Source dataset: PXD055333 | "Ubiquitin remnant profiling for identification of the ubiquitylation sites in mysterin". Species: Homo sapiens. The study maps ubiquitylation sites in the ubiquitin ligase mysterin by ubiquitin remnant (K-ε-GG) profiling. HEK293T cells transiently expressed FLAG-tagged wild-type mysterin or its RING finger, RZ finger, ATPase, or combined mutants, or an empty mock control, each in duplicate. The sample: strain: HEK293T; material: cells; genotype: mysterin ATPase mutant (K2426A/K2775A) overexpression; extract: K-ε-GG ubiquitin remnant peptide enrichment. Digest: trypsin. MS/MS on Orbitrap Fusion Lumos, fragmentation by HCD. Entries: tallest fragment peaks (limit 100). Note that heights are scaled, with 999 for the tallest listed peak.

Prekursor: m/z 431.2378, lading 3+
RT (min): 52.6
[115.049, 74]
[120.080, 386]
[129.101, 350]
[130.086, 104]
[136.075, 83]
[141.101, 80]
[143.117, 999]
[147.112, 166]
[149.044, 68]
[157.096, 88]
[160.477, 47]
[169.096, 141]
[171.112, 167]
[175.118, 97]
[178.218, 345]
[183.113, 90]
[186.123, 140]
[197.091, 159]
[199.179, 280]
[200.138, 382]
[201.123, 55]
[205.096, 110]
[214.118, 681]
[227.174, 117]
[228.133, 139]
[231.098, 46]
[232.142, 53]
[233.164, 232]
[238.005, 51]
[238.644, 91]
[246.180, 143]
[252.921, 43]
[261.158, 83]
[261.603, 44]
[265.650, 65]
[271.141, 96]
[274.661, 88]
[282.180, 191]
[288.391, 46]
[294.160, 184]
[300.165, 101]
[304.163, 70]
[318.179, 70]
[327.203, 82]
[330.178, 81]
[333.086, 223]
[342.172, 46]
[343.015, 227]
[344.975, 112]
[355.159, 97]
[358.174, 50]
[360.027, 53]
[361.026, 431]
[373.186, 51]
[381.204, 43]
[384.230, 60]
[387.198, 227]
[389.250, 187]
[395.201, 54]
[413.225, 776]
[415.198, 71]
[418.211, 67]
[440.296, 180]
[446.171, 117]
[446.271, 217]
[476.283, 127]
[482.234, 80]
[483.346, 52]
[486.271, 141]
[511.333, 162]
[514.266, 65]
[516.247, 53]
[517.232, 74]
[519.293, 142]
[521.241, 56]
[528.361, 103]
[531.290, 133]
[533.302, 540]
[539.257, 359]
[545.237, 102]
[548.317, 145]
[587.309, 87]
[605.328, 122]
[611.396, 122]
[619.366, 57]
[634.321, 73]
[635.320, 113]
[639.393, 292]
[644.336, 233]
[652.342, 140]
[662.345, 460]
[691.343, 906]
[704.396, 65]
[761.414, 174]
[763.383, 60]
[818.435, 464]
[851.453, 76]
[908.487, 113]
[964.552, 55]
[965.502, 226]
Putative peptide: VNIFGVESGK[GG]K, high, 99%
Calculated monoisotopic mass: 1290.6932 Da
Precursor mass error: -1.3 ppm
From protein: Superkiller complex protein 8 (SKIC8, Q9GZS3)
Organism: Homo sapiens
Assignments: y1 147.112 | y2 389.250 | y3 446.271 | y4 533.302 | y5 662.345 | y6 761.414 | y7 818.435 | y8 965.502 | b2 214.118 | b3 327.203 | b5 531.290 | y1-H2O 129.101 | y1-NH3 130.086 | y5-H2O 644.336 | b2-NH3 197.091 | b5-NH3 514.266 | a2 186.123 | FGV internal 304.163 | IFG internal 318.179 | SGK[GG] internal 387.198 | Imm-F 120.080